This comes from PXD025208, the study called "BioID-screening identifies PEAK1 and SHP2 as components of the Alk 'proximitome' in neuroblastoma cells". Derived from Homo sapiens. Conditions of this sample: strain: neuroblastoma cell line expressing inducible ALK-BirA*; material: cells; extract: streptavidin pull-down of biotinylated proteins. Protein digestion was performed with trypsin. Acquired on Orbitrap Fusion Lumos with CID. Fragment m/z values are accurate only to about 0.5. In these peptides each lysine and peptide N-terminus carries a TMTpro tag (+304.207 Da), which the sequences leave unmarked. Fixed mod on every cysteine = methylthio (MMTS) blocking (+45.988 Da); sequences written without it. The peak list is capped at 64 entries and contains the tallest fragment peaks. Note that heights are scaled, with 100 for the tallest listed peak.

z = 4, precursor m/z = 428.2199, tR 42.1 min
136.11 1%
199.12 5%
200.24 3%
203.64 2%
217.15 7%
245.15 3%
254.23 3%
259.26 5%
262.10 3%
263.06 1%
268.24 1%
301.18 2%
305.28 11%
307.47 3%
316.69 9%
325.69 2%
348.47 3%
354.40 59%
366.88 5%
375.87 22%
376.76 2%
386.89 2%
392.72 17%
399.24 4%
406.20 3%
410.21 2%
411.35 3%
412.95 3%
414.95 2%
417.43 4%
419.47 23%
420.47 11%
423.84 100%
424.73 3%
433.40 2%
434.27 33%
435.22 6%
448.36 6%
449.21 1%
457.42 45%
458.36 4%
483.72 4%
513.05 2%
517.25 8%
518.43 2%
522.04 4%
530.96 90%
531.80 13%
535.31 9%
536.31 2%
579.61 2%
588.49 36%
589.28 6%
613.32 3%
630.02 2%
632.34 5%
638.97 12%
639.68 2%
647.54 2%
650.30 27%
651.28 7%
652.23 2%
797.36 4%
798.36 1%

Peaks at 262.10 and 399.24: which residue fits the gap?
They sit 137.14 apart, and that matches histidine (H) (residue mass 137.06).

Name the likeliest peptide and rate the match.
ETDFYHTLHSR (0.99)

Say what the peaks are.
- 262.10: y2
- 399.24: y3
- 613.32: y5
- 375.87: y6++
- 457.42: y7++
- 305.28: y7+++
- 530.96: y8++
- 354.40: y8+++
- 588.49: y9++
- 392.72: y9+++
- 638.97: y10++
- 434.27: b1
- 535.31: b2
- 650.30: b3
- 797.36: b4
- 517.25: b2-H2O
- 632.34: b3-H2O
- 406.20: a1
- 423.84: p-H2O++++
- 435.22: b1 isotope
- 518.43: b2-H2O isotope
- 536.31: b2 isotope
- 651.28: b3 isotope
- 798.36: b4 isotope

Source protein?
Disks large homolog 5 (DLG5, Q8TDM6), residues 222 to 232.

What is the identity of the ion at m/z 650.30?
Ion b3 is the peak at m/z 650.30: the first 3 residues (ETD), charge 1+.

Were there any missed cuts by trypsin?
Zero.